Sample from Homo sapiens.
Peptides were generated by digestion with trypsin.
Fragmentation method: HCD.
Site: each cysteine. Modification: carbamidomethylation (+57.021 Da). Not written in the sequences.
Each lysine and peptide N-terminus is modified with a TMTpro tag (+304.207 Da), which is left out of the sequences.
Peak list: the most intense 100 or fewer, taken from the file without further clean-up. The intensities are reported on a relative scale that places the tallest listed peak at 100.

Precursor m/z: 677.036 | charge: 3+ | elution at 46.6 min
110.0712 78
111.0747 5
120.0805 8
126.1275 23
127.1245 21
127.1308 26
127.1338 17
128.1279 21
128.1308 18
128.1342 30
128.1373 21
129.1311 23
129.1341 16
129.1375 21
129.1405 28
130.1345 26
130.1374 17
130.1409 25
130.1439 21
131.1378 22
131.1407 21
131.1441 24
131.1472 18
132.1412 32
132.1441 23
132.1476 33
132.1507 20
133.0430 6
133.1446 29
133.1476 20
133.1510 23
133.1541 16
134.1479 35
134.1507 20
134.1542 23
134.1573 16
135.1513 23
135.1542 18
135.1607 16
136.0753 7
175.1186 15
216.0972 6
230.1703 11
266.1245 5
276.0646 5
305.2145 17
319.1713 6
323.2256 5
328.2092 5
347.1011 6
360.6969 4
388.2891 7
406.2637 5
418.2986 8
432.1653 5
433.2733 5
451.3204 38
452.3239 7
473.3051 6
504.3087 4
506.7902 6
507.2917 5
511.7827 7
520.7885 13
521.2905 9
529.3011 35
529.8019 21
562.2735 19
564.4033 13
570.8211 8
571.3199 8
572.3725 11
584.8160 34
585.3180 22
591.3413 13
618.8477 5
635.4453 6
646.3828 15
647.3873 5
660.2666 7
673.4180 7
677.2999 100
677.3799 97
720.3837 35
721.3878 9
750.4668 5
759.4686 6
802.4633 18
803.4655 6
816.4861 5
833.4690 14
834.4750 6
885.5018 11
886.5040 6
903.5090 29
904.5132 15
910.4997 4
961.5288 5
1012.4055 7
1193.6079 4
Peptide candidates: {"TGQELQSACDALK": 0.99}
PTMs: only the fixed ones; Formula: C73[13C]14H147N19[15N]4O29S; Protein's organism: Homo sapiens; Residues the ladder does not order: G2-Q3, S7-A8
Ions assigned: {"451.3204": "y1", "564.4033": "y2", "635.4453": "y3", "750.4668": "y4", "910.4997": "y5", "406.2637": "b1", "591.3413": "b3", "720.3837": "b4", "833.4690": "b5", "961.5288": "b6", "133.0430": "Imm-C(cam)", "305.2145": "cleaved tag", "126.1275": "tag reporter", "127.1245": "tag reporter", "127.1308": "tag reporter", "127.1338": "tag reporter", "128.1279": "tag reporter", "128.1308": "tag reporter", "128.1342": "tag reporter", "128.1373": "tag reporter", "129.1311": "tag reporter", "129.1341": "tag reporter", "129.1375": "tag reporter", "129.1405": "tag reporter", "130.1345": "tag reporter", "130.1374": "tag reporter", "130.1409": "tag reporter", "130.1439": "tag reporter", "131.1378": "tag reporter", "131.1407": "tag reporter", "131.1441": "tag reporter", "131.1472": "tag reporter", "132.1412": "tag reporter", "132.1441": "tag reporter", "132.1476": "tag reporter", "132.1507": "tag reporter", "133.1446": "tag reporter", "133.1476": "tag reporter", "133.1510": "tag reporter", "133.1541": "tag reporter", "134.1479": "tag reporter", "134.1507": "tag reporter", "134.1542": "tag reporter", "134.1573": "tag reporter", "135.1513": "tag reporter", "135.1542": "tag reporter", "135.1607": "tag reporter", "452.3239": "y1 isotope", "721.3878": "b4 isotope", "834.4750": "b5 isotope"}